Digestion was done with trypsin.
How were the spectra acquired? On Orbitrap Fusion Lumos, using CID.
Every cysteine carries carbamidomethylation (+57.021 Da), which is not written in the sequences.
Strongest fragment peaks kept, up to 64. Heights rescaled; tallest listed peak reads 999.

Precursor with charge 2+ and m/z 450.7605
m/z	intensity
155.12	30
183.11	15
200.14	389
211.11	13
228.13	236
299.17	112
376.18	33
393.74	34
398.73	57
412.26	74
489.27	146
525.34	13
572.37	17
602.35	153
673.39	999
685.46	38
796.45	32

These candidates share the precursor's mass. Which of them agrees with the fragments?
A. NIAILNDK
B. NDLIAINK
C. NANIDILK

A = NIAILNDK.

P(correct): 0.98
Interpreted peaks:
* 376.18 = y3
* 489.27 = y4
* 602.35 = y5
* 673.39 = y6
* 393.74 = y7(2+)
* 228.13 = b2
* 299.17 = b3
* 412.26 = b4
* 525.34 = b5
* 211.11 = b2-NH3
* 200.14 = a2